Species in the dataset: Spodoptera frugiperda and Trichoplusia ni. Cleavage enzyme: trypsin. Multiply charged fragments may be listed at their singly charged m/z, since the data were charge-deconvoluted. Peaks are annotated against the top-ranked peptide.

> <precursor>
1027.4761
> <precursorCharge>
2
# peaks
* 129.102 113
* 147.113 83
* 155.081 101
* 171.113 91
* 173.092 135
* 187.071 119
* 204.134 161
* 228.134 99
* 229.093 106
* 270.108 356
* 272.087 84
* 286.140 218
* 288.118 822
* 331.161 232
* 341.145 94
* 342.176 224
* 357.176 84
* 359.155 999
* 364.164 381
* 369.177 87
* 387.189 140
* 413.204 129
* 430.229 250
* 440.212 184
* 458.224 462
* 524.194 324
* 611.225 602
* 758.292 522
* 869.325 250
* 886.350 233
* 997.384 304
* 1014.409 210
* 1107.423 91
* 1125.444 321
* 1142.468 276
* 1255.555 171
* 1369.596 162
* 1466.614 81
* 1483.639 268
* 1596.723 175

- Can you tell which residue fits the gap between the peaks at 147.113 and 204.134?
  For a gap of 57.021, the match is glycine (G), with residue mass 57.021.

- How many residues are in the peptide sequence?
  Residue count: 18.

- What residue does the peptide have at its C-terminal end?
  Residue: lysine (K).

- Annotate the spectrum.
  147.113 -> y1, 204.134 -> y2, 364.164 -> y3, 524.194 -> y4, 611.225 -> y5, 758.292 -> y6, 886.350 -> y7, 1014.409 -> y8, 1142.468 -> y9, 1255.555 -> y10, 1369.596 -> y11, 1483.639 -> y12, 1596.723 -> y13, 173.092 -> b2, 288.118 -> b3, 359.155 -> b4, 458.224 -> b5, 129.102 -> y1-H2O, 869.325 -> y7-NH3, 997.384 -> y8-NH3, 1125.444 -> y9-NH3, 1466.614 -> y12-NH3, 155.081 -> b2-H2O, 270.108 -> b3-H2O, 341.145 -> b4-H2O, 440.212 -> b5-H2O, 331.161 -> a4, 430.229 -> a5, 171.113 -> int AV, 187.071 -> int DA, 228.134 -> int IN, 229.093 -> int NN, 286.140 -> int DAV, 342.176 -> int INN, 387.189 -> int TDAV

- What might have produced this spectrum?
  ATDAVINNIQQQFSC(+57.02)C(+57.02)GK (prob. 99%)